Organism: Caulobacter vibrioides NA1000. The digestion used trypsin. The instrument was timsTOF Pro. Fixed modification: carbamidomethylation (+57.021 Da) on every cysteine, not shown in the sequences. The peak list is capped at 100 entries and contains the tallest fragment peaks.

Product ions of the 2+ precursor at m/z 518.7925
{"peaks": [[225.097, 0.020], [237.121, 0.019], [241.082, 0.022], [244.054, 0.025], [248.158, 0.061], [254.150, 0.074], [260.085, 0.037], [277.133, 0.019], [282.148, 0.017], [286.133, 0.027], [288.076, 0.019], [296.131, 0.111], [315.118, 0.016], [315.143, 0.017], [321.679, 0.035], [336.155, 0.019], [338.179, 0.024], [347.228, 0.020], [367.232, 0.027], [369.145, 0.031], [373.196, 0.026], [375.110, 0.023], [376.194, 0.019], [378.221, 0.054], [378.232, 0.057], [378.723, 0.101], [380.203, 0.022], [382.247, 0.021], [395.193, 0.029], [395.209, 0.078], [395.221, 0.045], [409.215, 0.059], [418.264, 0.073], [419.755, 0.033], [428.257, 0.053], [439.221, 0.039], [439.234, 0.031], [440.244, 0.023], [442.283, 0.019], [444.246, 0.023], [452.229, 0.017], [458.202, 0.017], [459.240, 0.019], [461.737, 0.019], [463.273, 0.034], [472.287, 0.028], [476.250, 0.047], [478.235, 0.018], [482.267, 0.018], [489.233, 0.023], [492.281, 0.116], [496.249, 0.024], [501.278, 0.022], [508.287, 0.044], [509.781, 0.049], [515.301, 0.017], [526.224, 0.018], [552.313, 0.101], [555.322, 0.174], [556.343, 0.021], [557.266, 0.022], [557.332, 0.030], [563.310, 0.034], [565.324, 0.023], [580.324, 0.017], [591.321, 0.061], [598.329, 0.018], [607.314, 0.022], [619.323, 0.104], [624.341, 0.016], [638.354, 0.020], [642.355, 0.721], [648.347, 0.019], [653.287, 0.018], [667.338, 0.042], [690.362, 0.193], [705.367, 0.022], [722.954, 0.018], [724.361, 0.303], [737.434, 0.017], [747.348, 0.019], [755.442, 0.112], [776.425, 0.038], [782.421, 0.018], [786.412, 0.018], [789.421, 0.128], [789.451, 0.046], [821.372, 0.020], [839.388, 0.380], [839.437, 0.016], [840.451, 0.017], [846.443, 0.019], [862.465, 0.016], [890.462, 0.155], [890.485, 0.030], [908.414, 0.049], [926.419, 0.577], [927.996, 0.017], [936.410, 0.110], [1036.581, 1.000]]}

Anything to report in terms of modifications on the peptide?
Yes. To report: cyclisation to pyroglutamate on the N-terminus.

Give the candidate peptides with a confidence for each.
[Gln->pyro-Glu]-QAVISHAVTK (high)

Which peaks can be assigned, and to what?
y2 248.158, a3 254.150, b3 282.148, y6 2+ 321.679, int(ISH) 338.179, y3 347.228, a4 367.232, y7 2+ 378.221, b4 395.221, int(ISHA) 409.215, y4 418.264, y9 2+ 463.273, b5 482.267, parent-H2O 2+ 509.781, y5 555.322, a6 591.321, b6 619.323, y6-H2O 624.341, y6 642.355, b7 690.362, y7-H2O 737.434, y7 755.442, b8 789.421, b9 890.462, parent 1036.581

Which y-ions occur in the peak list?
y2, y3, y4, y5, y6, y7 and y9.

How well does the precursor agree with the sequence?
The error is -0.8 ppm, given a calculated m/z of 518.7929.

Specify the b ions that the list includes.
b3, b4, b5, b6, b7, b8 and b9.